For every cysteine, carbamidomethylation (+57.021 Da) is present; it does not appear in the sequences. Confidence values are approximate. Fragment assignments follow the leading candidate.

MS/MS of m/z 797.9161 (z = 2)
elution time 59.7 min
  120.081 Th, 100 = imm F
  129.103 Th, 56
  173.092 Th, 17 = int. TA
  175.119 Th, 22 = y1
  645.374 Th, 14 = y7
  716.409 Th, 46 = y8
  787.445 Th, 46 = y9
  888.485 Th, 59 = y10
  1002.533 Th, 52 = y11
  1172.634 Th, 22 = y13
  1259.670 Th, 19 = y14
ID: STFSGLNTAASGLAAAR
Posterior probability: 99%
Competing matches: none
Modified residues: none; Molecular formula: C67H111N21O24; Matched intensity: 88%; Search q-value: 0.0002

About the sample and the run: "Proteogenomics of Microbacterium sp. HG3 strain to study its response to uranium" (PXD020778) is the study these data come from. Source organism: Microbacterium sp. Sample conditions: strain: HG3. The sample was digested using trypsin. The measurements were made on Q Exactive HF.